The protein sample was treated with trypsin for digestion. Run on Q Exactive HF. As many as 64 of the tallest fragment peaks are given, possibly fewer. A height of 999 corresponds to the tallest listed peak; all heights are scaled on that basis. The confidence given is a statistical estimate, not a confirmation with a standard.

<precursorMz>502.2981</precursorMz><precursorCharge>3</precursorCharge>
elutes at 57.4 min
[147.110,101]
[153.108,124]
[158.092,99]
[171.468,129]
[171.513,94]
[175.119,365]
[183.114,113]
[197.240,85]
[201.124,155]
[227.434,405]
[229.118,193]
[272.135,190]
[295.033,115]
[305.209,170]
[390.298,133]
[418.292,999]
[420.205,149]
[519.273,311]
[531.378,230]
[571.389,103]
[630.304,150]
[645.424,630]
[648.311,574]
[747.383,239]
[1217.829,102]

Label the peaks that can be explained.
- y1, 175.119
- y3, 420.205
- y4, 519.273
- y5, 648.311
- y6, 747.383
- b1, 418.292
- b2, 531.378
- b3, 645.424
- y1-NH3, 158.092
- y2-NH3, 272.135
- y5-H2O, 630.304
- a1, 390.298
- int(VE-CO), 201.124
- int(VE), 229.118

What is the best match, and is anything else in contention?
[iTRAQ8plex]-IINIVEVMNR
Confidence: confident

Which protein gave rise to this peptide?
Autophagy-related protein 101 (A0A8C2S3P3), residues 372 to 381 (not unique: other genes encoding it, 4).

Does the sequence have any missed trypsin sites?
The peptide contains none.

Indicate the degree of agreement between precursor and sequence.
The error is -1.7 ppm relative to the theoretical m/z of 502.2989.